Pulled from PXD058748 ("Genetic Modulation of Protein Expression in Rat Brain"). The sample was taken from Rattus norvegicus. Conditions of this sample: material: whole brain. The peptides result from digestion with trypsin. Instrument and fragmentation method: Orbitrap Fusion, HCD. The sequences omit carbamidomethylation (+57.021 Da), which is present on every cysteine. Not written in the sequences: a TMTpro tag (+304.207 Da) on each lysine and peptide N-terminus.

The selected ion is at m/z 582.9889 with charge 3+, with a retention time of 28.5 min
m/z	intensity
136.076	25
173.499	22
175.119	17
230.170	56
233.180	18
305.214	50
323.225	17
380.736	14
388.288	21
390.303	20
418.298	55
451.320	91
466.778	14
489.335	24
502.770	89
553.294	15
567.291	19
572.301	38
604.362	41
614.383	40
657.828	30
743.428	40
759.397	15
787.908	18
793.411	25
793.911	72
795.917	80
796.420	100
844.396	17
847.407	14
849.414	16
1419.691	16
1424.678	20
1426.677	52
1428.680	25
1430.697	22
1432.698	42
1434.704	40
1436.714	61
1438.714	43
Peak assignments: 451.32: y1, 614.38: y2, 743.43: y3, 572.30: y6^2, 418.30: b1, 489.34: b2, 604.36: b3, 380.74: b4^2, 502.77: b6^2, 567.29: b7^2, 390.30: a1, 136.08: imm(Y), 305.21: cleaved tag
Interpretation: IADREDEYK (0.99)
Modifications: only the fixed ones; Elemental formula: C64[13C]14H125N15[15N]4O25; Monoisotopic mass: 1745.9445 Da; Precursor error: +0.2 ppm; Matched intensity: 38%; Bonds covered: 7 of 8; Precursor neutral mass: 1745.945 Da